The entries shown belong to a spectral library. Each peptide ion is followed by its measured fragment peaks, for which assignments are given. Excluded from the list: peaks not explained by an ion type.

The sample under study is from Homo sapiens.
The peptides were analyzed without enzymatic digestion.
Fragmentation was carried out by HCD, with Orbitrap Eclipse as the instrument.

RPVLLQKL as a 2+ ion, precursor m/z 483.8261
101.0710	8	immonium Q
132.1021	10	y1
260.1974	30	y2
353.2292	10	b3
438.3194	9	a4
466.3146	48	b4
474.8228	9	parent-H2O^2+
475.3152	30	parent-NH3^2+
551.4041	30	a5
579.3990	75	b5
679.4621	34	a6
707.4573	100	b6
835.5509	7	b7
Conf.: 0.95

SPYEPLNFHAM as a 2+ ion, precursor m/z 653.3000
120.0809	16	immonium F
136.0758	87	immonium Y
157.0973	57	a2
185.0923	39	b2
209.1036	8	internal HA
233.1288	24	internal PY-CO
261.1237	17	internal PY
265.1186	13	internal YE-CO
285.1349	8	internal FH
293.1135	11	internal YE
325.1875	11	internal PLN
330.1453	22	b3-H2O
348.1559	39	b3
358.1550	34	y3
390.1666	21	internal PYE
399.1785	6	internal NFH
415.2056	14	y7^2+
449.2036	11	a4
472.2562	9	internal PLNF
477.1987	35	b4
505.2235	11	y4
543.2564	5	b9^2+
609.3147	27	internal PLNFH
609.7854	7	y10^2+
619.2668	14	y5
680.3519	27	internal PLNFHA
732.3505	7	y6
829.4025	100	y7
940.4352	16	y8-H2O
948.4482	7	b8
958.4448	12	y8
1121.5078	16	y9
Conf.: 0.99

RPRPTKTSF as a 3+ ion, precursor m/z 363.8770
120.0808	100	immonium F
166.0864	46	y1
205.6350	6	b3^2+
253.1186	9	y2
254.1614	15	b2
304.6855	6	b5^2+
351.2143	5	internal PRP
368.7331	18	b6^2+
393.2356	9	b3-NH3
410.2516	18	b7-H2O^2+
453.7678	11	b8-H2O^2+
462.7733	6	b8^2+
580.3570	5	internal PRPTK
591.3371	7	b5-NH3
Conf.: 0.99